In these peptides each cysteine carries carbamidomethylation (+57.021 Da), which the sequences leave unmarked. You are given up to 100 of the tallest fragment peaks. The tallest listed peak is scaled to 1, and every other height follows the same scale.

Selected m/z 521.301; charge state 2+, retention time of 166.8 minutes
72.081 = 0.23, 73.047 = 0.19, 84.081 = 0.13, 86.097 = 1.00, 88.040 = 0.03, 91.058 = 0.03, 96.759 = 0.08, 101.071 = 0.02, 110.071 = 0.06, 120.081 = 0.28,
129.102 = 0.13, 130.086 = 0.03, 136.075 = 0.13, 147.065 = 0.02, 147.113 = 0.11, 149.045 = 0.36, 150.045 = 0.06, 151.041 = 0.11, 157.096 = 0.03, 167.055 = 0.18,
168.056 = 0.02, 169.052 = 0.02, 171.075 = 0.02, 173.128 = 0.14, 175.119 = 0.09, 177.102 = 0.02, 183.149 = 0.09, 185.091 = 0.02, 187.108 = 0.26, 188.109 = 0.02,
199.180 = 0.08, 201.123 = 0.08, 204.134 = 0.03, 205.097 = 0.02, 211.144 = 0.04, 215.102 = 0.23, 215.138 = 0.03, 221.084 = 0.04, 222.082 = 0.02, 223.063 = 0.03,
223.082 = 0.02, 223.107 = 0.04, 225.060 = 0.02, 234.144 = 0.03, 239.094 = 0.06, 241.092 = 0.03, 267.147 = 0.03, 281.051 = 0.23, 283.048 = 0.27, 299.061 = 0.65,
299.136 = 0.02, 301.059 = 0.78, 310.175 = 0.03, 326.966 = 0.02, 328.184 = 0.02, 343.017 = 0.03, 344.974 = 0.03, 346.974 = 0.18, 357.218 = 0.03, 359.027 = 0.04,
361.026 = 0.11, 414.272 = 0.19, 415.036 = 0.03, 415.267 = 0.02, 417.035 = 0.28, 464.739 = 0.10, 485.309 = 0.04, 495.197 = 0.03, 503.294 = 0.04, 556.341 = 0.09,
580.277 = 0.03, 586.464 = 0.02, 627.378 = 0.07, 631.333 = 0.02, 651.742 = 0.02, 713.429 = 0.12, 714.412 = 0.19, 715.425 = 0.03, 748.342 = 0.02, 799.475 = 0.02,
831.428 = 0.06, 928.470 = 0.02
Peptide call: DVISAAAPLGK
Reliability: 99%
Competing matches: none
Monoisotopic mass: 1040.5866 Da | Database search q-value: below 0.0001 | Measured neutral mass: 1040.587 Da | Order taken from the database: D1-V2, P8-L9
Identified fragments: imm(V) (72.081); imm(K-NH3) (84.081); imm(L/I) (86.097); a1 (88.040); y1-H2O (129.102); y1-NH3 (130.086); y1 (147.113); a2 (187.108); y2 (204.134); b2 (215.102); b3-H2O (310.175); b3 (328.184); y4 (414.272); y5 (485.309); y6 (556.341); y7 (627.378); y8 (714.412)

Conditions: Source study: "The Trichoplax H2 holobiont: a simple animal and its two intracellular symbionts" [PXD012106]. Sample origin: Trichoplax sp. H2. The sample: material: whole animals. Protease for the digest: trypsin. MS/MS on Q Exactive, fragmentation by HCD.